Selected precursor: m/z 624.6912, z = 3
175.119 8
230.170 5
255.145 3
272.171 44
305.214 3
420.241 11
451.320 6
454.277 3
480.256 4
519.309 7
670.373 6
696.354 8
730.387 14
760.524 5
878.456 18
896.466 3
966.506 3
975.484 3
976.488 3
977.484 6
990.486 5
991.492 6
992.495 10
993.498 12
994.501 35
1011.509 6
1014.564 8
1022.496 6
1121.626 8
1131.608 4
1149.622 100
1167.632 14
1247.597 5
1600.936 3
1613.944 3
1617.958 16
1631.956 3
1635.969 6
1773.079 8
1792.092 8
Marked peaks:
| m/z | ion |
|---|---|
| 451.320 | y1 +K(tmtpro) |
| 760.524 | y4 +PLV |
| 1014.564 | b7-H3PO4 |
| 305.214 | intact tag |
Peptide: (tmtpro)-GIAQDRS(ph)PLVK(tmtpro)
P(correct): 60%
Not ruled out: something else 40%

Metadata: Source organism: Mus musculus. The sample: material: chondrocytes; extract: phosphopeptide enriched (Fe-NTA); fraction: 01. Protein digestion was performed with trypsin. For these measurements the instrument was Orbitrap Fusion Lumos.